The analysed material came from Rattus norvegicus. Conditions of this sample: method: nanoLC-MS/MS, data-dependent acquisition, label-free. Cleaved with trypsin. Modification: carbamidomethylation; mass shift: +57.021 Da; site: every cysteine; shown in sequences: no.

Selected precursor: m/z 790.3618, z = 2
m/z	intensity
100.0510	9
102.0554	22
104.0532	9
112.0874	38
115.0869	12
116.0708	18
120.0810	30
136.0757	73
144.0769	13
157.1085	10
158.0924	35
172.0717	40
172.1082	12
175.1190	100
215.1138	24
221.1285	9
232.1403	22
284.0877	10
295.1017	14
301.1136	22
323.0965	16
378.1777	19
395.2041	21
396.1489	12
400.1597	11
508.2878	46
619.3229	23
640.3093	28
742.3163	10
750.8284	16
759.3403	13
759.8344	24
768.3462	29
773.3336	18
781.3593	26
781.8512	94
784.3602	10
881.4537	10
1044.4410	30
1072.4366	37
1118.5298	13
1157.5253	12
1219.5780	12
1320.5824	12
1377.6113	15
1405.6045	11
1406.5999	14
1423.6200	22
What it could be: {"NGETFQLMELYGR + a sodium ion in place of a proton (+21.982 Da) (site open)": "90%"}
Fragment matches: y1 at 175.1190, parent-NH3++ at 781.8512, immonium Y at 136.0757, y4 at 508.2878, b2 at 172.0717, immonium R-NH3 at 112.0874, b9 at 1072.4366, y1-NH3 at 158.0924, a9 at 1044.4410, immonium F at 120.0810, parent-H2O++ at 781.3593, y2-NH3 at 215.1138, y5-H2O at 619.3229, y2 at 232.1403, immonium E at 102.0554, y3 at 395.2041, y3-NH3 at 378.1777, b3 at 323.0965, a12 at 1377.6113, b12 M+1 at 1406.5999, a3 at 295.1017, a2 at 144.0769, b12 at 1405.6045, y1-H2O at 157.1085, y7 at 881.4537, immonium M at 104.0532